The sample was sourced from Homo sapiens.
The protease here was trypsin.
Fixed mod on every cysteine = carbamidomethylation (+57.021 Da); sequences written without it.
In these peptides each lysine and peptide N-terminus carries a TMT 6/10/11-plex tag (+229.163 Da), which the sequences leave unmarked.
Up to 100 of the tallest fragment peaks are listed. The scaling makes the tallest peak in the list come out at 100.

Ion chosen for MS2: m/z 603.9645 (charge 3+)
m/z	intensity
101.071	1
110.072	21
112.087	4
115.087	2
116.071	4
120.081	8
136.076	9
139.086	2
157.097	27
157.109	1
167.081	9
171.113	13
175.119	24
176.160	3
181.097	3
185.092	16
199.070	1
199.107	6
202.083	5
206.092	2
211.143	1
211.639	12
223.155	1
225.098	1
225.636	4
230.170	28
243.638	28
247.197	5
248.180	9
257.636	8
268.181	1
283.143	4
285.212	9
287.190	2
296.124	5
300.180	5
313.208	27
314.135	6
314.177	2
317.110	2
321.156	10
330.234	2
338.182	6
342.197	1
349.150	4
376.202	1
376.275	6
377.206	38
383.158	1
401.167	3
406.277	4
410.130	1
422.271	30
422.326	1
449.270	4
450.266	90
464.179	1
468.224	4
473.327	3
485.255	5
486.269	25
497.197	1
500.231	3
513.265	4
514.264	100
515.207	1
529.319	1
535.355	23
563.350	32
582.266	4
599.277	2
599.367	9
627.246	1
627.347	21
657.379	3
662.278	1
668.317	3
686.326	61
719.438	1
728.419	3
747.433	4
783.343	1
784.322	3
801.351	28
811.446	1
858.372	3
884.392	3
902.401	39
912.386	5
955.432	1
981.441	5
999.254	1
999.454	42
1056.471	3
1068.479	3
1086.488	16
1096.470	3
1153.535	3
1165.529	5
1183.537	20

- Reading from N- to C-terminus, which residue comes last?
  Arginine, written R.

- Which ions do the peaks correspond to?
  {"b2": 514.264, "b2-64": 450.266, "y5": 686.326, "y8": 999.454, "y7": 902.401, "b1": 377.206, "b3-64": 563.350, "whole tag": 230.170, "y6": 801.351, "int(PS-28)": 157.097, "a2": 486.269, "y1": 175.119, "Imm-H": 110.072, "b3": 627.347, "y10": 1183.537, "int(PS)": 185.092, "y9": 1086.488, "int(PT-28)": 171.113, "y2-17": 321.156, "int(PS-18)": 167.081, "Imm-Y": 136.076, "b2(2+)": 257.636, "Imm-F": 120.081, "int(PTD)": 314.135, "y2": 338.182, "int(PT)": 199.107, "y3": 485.255, "int(PTD-18)": 296.124, "int(SN)": 202.083, "y10-18": 1165.529, "y8-18": 981.441, "y3-17": 468.224, "int(SNF)": 349.150, "y4-17": 582.266, "b5-64": 747.433, "Imm-R-17": 112.087, "int(SPTD)": 401.167, "y5-18": 668.317, "int(PT-18)": 181.097, "y7-18": 884.392, "y8(2+)": 500.231, "y9-18": 1068.479, "y6-17": 784.322, "b3(2+)": 314.177, "int(DSN)": 317.110, "int(PTDSNF)": 662.278, "int(LP)": 211.143, "y6-18": 783.343, "int(PTDSN)": 515.207, "y1-18": 157.109, "int(DSNF)": 464.179}

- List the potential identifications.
  M[Oxidation]HLPSPTDSNFYR - high